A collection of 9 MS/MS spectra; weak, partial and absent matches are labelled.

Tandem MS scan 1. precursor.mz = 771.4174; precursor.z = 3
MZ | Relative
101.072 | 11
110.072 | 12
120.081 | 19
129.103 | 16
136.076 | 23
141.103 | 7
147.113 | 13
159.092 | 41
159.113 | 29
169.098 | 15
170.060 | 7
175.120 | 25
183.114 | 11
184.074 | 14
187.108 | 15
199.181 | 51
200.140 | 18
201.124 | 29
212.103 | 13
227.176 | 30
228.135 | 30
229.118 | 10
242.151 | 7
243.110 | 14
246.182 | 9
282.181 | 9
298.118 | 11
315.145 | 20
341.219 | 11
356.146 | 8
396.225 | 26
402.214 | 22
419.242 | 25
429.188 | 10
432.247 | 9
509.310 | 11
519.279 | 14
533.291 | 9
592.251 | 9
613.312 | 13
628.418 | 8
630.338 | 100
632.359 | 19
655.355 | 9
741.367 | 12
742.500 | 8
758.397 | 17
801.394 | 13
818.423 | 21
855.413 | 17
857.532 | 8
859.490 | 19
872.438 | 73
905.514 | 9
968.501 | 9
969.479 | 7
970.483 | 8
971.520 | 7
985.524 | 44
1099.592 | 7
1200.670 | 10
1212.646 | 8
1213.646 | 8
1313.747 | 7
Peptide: LIWQNYPALNILNQPNPFR at M+1 [99%]
Taxon: Neurospora crassa
Order not shown by the fragments: W3-N5, P7-L9, P17-F18
Fragment matches:
y1 175.120
y3 419.242
y4 533.291
y5 630.338
y6 758.397
y7 872.438
y8 985.524
y10 1212.646
b2 227.176
b5 655.355
b6 818.423
b9 1099.592
b10 1213.646
y3-NH3 402.214
y5-NH3 613.312
y6-NH3 741.367
y7-NH3 855.413
b6-NH3 801.394
b8-H2O 968.501
b8-NH3 969.479
a2 199.181
internal-PA-CO 141.103
internal-PA 169.098
internal-LN-CO 200.140
internal-PN 212.103
internal-LN 228.135
internal-QN 243.110
internal-PAL 282.181
internal-WQ 315.145
internal-LNI 341.219
internal-PALN 396.225
internal-WQN 429.188
internal-PALNI 509.310
internal-WQNY 592.251
immonium Q 101.072
immonium F 120.081
immonium Y 136.076
immonium W 159.092
b8-NH3 iso1 970.483

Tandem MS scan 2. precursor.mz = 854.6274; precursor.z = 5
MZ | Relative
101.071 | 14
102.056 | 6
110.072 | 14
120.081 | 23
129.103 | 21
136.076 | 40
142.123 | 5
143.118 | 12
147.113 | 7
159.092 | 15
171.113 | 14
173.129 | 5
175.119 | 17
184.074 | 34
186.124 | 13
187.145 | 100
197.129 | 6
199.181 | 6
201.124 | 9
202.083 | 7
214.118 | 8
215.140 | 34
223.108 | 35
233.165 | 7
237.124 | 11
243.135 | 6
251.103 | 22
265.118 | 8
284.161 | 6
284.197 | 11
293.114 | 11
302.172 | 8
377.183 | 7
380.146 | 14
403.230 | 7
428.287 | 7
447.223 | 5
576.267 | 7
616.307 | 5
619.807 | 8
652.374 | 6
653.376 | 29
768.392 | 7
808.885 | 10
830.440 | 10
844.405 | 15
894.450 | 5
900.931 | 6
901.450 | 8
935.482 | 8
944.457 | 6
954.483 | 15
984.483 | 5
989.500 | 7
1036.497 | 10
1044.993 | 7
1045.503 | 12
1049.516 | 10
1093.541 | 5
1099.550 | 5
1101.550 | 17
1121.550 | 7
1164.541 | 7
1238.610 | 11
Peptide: TISYELTYSNEPTRPTVLLSNSLASQYHFWDHIVER at M+2 [55%] or TISYELTYSN[Deamidated]EPTRPTVLLSNSLASQYHFWDHIVER at M+1 [15%] or TISYELTYSNEPTRPTVLLSN[Deamidated]SLASQYHFWDHIVER at M+1 [15%]
Deamidation and a 13C precursor both add about 1 Da.
Taxon: Neurospora crassa
Fragment matches (first sequence):
y1 175.119
y3 403.230
y5 653.376
y6 768.392
y7 954.483
y8 1101.550
y9 1238.610
y9²⁺ 619.807
y12²⁺ 808.885
y13²⁺ 844.405
y14²⁺ 900.931
y15²⁺ 944.457
y17²⁺ 1044.993
y25³⁺ 989.500
y28³⁺ 1099.550
b2 215.140
b3 302.172
y17-NH3²⁺ 1036.497
b2-H2O 197.129
b3-H2O 284.161
b4-H2O 447.223
b5-H2O 576.267
a2 187.145
internal-IS-CO 173.129
internal-IS 201.124
internal-SN 202.083
internal-SY-CO 223.108
internal-TY-CO 237.124
internal-EL 243.135
internal-SY 251.103
internal-TY 265.118
internal-YE 293.114
internal-SYE 380.146
internal-PTRPTV 652.374
immonium Q 101.071
immonium E 102.056
immonium H 110.072
immonium F 120.081
immonium Y 136.076
immonium W 159.092
y17²⁺ iso1 1045.503

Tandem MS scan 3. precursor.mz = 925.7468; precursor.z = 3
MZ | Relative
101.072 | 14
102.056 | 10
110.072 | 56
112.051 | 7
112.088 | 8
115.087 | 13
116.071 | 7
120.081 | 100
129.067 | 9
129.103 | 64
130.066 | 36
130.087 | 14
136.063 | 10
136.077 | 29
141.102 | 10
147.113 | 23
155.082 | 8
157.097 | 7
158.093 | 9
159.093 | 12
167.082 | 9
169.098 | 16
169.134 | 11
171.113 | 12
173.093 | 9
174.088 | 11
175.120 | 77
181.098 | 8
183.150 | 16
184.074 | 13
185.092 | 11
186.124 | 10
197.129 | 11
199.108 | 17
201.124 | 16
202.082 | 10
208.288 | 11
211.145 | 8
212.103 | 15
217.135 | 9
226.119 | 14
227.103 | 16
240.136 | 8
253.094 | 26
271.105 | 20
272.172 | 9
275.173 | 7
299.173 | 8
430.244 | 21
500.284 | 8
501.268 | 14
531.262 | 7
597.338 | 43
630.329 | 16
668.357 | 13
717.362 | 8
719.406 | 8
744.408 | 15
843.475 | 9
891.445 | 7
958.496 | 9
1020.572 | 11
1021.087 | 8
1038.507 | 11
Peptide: NSSFS[Phospho]GSISSTLHDEWDVFPPLDR at M+2 [20%] or NSS[Phospho]FSGSISSTLHDEWDVFPPLDR at M+2 [15%] or NSSFSGS[Phospho]ISSTLHDEWDVFPPLDR at M+2 [15%] or NSSFSGSIS[Phospho]STLHDEWDVFPPLDR at M+2 [10%]
The fragments leave the site open.
Fragment matches (first sequence):
y1 175.120
y4 500.284
y5 597.338
y5²⁺ 299.173
y6 744.408
y7 843.475
y8 958.496
b2 202.082
y1-NH3 158.093
b2-H2O 184.074
b3-H2O 271.105
a2 174.088
immonium E 102.056
immonium H 110.072
immonium R-NH3 112.088
immonium F 120.081
immonium W 159.093

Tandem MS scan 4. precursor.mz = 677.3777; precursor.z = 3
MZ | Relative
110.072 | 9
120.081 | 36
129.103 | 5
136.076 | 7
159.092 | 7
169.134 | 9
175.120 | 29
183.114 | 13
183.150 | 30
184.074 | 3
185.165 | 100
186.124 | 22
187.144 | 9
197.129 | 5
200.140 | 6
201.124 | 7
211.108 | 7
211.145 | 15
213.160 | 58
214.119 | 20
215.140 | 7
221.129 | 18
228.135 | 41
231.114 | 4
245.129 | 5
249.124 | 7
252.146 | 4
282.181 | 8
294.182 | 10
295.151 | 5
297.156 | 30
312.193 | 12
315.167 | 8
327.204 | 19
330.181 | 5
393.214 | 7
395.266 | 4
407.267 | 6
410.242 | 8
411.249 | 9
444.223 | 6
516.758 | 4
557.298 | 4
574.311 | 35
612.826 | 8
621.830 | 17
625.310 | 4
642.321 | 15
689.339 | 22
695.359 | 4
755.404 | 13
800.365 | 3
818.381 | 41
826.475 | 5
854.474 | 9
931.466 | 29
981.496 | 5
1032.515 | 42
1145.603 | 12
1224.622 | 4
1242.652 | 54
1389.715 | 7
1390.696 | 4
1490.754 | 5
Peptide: LVINVTFPLTIEDYVHR at M+1 [95%]
Taxon: Neurospora crassa
Order not shown by the fragments: L1-V2, I3-V5, V15-H16
Fragment matches:
y1 175.120
y3 411.249
y4 574.311
y5 689.339
y6 818.381
y7 931.466
y8 1032.515
y8²⁺ 516.758
y9 1145.603
y10 1242.652
y10²⁺ 621.830
y11 1389.715
y11²⁺ 695.359
y12 1490.754
b2 213.160
y2-NH3 295.151
y6-H2O 800.365
y10-H2O²⁺ 612.826
a2 185.165
internal-VT-H2O 183.114
internal-PL-CO 183.150
internal-NV-CO 186.124
internal-LT-CO 187.144
internal-LT-H2O 197.129
internal-IN-CO 200.140
internal-VT 201.124
internal-PL 211.145
internal-NV 214.119
internal-LT 215.140
internal-TF-CO 221.129
internal-IN 228.135
internal-TF-H2O 231.114
internal-FP 245.129
internal-TF 249.124
internal-PLT-H2O 294.182
internal-NVT-H2O 297.156
internal-PLT 312.193
internal-NVT 315.167
internal-VIN 327.204
immonium H 110.072
immonium F 120.081
immonium Y 136.076

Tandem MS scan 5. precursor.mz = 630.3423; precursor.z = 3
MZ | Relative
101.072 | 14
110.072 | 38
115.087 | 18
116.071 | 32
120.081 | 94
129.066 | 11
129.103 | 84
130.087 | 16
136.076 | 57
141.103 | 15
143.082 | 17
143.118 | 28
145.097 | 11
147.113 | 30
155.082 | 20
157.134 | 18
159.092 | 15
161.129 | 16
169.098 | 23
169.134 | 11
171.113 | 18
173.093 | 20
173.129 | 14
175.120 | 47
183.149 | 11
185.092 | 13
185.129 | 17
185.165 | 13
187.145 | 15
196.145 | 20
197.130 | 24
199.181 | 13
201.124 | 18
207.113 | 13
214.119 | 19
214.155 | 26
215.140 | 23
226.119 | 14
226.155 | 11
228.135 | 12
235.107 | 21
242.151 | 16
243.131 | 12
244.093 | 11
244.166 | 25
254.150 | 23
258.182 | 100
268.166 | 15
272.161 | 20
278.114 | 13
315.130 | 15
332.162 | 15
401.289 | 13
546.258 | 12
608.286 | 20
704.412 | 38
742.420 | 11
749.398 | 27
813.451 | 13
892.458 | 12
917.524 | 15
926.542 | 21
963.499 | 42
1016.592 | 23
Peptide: none found

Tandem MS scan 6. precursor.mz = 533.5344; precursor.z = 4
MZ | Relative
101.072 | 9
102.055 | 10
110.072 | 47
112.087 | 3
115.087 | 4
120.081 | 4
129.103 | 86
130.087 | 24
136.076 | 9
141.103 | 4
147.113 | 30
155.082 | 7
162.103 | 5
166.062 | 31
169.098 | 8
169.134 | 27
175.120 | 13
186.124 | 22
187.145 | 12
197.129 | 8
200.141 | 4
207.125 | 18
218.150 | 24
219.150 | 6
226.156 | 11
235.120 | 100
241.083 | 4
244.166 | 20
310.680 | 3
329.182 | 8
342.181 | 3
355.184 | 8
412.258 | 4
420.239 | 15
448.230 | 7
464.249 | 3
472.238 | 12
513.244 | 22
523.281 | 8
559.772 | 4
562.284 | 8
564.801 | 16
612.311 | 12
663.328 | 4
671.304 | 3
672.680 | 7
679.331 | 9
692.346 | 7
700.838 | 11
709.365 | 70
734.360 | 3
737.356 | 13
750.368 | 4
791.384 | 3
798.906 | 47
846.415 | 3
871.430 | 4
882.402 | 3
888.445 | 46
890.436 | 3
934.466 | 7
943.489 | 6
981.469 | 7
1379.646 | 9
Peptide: IGKPHPVSGRPDPGATSQEAK at M+2 [99%]
Taxon: Neurospora crassa
Order not shown by the fragments: G2-H5, S8-D12, S17-E19
Fragment matches:
y1 147.113
y2 218.150
y5 562.284
y6 663.328
y7 734.360
y8 791.384
y9 888.445
y14²⁺ 700.838
y15²⁺ 750.368
y16²⁺ 798.906
y20³⁺ 672.680
b16³⁺ 523.281
y1-H2O 129.103
y1-NH3 130.087
y2-H2O 200.141
y3-H2O 329.182
y9-NH3 871.430
b3-H2O²⁺ 141.103
immonium Q 101.072
immonium E 102.055
immonium H 110.072
immonium R-NH3 112.087

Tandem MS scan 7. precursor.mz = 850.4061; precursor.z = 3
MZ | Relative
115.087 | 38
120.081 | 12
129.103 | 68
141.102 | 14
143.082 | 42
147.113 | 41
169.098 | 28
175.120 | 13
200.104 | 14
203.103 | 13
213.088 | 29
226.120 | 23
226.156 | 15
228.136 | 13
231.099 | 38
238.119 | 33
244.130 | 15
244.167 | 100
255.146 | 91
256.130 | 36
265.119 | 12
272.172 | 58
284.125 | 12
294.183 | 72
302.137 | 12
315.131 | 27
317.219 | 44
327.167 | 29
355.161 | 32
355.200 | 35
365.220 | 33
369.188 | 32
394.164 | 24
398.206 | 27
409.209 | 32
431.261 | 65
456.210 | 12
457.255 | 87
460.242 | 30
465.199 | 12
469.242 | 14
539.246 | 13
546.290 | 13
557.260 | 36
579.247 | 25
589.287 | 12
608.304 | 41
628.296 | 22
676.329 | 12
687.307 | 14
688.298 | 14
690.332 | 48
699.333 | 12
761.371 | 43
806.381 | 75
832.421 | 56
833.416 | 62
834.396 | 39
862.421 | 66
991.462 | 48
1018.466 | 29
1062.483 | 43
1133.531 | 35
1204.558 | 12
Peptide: AATETTDEKAPASAAAAETATESEPK at M+1 [99%]
Taxon: Neurospora crassa
Order not shown by the fragments: E4-A10, P11-A14, S23-E24
Fragment matches:
y1 147.113
y2 244.167
y4 460.242
y5 589.287
y6 690.332
y7 761.371
y8 862.421
y9 991.462
y10 1062.483
y11 1133.531
y12 1204.558
b2 143.082
b3 244.130
b10 1018.466
y1-H2O 129.103
y2-H2O 226.156
y3-H2O 355.200
b3-H2O 226.120
b4-H2O 355.161
b5-H2O 456.210
b6-H2O 557.260
b13-H2O²⁺ 628.296
b15-H2O²⁺ 699.333
a2 115.087
internal-PAS-H2O 238.119
internal-PAS 256.130
internal-ATE-H2O 284.125
internal-ATE 302.137
internal-APAS 327.167
internal-PASAA 398.206
internal-PASAAA 469.242

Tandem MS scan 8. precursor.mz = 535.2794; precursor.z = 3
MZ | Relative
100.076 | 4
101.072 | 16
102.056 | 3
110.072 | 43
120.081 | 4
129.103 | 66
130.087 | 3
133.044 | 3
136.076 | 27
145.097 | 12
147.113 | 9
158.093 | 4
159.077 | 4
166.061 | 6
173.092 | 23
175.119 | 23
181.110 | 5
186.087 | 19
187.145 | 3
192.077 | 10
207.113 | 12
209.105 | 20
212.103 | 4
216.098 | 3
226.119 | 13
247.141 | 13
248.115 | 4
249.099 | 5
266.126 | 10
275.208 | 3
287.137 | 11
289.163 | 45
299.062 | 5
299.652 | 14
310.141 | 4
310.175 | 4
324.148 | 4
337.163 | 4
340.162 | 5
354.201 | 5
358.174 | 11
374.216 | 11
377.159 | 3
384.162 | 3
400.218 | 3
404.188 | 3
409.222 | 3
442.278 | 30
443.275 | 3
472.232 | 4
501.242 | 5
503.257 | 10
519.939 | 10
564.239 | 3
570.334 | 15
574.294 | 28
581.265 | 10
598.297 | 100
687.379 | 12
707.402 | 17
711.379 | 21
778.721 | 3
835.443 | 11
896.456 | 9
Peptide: KANEETDKLAEAQR at M+1 [80%]
Fragment matches:
y1 175.119
y3 374.216
y4 503.257
y5 574.294
y6 687.379
b6²⁺ 337.163
y1-NH3 158.093
immonium Q 101.072
immonium E 102.056

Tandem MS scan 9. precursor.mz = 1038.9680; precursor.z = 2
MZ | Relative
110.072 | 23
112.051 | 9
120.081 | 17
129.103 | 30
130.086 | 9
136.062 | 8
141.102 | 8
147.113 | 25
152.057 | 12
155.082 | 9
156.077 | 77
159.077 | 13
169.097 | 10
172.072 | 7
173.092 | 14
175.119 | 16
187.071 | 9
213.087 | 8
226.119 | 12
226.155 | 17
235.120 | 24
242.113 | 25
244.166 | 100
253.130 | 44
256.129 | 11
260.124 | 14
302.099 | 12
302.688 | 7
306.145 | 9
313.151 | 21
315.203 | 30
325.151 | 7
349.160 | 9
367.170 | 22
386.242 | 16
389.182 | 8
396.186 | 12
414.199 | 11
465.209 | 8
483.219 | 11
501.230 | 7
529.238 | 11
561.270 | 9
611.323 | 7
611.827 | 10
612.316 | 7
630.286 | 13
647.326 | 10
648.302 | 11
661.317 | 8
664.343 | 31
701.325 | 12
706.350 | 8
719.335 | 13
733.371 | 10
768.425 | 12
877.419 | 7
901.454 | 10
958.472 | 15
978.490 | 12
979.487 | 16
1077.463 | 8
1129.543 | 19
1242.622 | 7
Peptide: SATATSFAIGNGPAS[Phospho]PTVNPH [99%]
Taxon: Neurospora crassa
Order not shown by the fragments: S1-A2, A4-S15, P16-V18
Fragment matches:
y1 156.077
y2 253.130
y3 367.170
y6 664.343
b2 159.077
b3 260.124
y2-H2O 235.120
y3-H2O 349.160
y7-H3PO4 733.371
y9-H3PO4 901.454
y10-H3PO4 958.472
y12-H3PO4 1129.543
y13-H3PO4 1242.622
b3-H2O 242.113
b4-H2O 313.151
b5-H2O 414.199
b6-H2O 501.230
b7-H2O 648.302
b8-H2O 719.335
internal-GPA 226.119
internal-SFA 306.145
immonium H 110.072
immonium F 120.081

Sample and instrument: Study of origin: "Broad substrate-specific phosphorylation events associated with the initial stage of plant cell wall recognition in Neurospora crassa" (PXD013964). Organism of origin: Neurospora crassa. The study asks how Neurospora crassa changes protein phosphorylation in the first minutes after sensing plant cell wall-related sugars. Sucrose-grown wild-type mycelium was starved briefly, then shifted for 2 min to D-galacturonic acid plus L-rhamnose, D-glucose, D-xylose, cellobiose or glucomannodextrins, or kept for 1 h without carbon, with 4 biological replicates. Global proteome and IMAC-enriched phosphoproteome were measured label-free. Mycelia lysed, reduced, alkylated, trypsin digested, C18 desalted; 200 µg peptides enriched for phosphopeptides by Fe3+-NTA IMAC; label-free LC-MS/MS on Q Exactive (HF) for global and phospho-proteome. Proteins were proteolysed with trypsin.